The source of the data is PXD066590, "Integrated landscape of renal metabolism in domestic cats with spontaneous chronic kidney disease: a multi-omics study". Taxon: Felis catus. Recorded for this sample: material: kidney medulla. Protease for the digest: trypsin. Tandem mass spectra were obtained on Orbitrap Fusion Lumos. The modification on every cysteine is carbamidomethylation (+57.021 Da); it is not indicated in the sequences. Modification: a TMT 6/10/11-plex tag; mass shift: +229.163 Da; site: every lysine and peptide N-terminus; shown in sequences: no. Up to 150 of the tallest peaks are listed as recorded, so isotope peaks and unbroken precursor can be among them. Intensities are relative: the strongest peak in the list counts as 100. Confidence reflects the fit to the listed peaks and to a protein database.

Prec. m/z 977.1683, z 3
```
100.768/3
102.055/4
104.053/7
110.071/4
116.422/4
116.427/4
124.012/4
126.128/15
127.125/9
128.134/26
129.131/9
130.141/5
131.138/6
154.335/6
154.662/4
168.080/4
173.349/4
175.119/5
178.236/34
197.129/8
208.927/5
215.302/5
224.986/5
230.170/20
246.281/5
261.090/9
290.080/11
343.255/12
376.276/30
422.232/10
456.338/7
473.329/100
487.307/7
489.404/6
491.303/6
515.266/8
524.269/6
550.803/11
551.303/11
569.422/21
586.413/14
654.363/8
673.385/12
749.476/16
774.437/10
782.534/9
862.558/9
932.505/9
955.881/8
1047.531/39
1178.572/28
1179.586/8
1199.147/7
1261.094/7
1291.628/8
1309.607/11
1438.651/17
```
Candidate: LSGWTSADMMELCEVQLYLPK (confidence 99%)
Precursor mass error: -0.4 ppm | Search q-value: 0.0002 | Protein: Serpin B10 (SERPINB10, A0ABI7X796) | Order not shown by the fragments: S2-G3, S6-A7, L12-Q16
Fragment annotation: 102.055 [Imm-E], 104.053 [Imm-M], 126.128 [reporter], 127.125 [reporter], 128.134 [reporter], 129.131 [reporter], 130.141 [reporter], 131.138 [reporter], 230.170 [intact tag], 261.090 [int ME], 290.080 [int CE], 343.255 [b1], 376.276 [y1], 473.329 [y2], 487.307 [b3], 586.413 [y3], 673.385 [b4], 749.476 [y4], 774.437 [b5], 862.558 [y5], 932.505 [b7], 1047.531 [b8], 1178.572 [b9], 1309.607 [b10], 1438.651 [b11]